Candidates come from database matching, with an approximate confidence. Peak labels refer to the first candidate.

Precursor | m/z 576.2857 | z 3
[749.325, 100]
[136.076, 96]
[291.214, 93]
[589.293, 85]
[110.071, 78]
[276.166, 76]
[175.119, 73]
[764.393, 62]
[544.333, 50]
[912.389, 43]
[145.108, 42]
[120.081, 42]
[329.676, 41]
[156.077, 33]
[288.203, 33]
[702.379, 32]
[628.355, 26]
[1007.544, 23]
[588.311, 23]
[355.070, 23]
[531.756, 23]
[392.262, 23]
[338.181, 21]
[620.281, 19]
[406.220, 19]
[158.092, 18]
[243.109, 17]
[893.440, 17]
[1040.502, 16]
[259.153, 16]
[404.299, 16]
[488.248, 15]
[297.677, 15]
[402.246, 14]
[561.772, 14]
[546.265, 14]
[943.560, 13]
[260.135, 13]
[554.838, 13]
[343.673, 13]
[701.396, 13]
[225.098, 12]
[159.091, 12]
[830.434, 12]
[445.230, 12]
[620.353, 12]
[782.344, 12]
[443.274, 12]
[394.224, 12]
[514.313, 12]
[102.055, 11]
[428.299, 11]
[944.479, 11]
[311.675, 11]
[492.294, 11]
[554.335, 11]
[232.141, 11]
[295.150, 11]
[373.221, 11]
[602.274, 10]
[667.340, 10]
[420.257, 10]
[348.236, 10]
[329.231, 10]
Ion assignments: {"102.055": "imm. E", "136.076": "imm. Y", "145.108": "whole tag", "158.092": "y1-NH3", "175.119": "y1", "276.166": "y2", "295.150": "y5 2+", "589.293": "y5", "602.274": "b5-H2O", "620.281": "b5", "702.379": "y6", "749.325": "b6", "912.389": "b7"}
Proposed sequence: [iTRAQ4plex]-MEGSAEYILPTDTR
Reliability: 99%
Mods: an iTRAQ 4-plex tag on the N-terminus; Precursor error: -0.7 ppm; Explained intensity: 37%; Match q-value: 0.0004; Protein: MORN repeat-containing protein 5 (Morn5, Q9DAI9); Position in protein: 17-30; Organism: Mus musculus; Neutral mass: 1725.835 Da

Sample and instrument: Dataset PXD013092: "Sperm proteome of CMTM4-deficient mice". This one is from Mus musculus. Experimental condition: material: sperm; itraq mix: Cmtm4 knockout and wild type. Proteins were cut into peptides with trypsin. Mass spectrometer used: Q Exactive.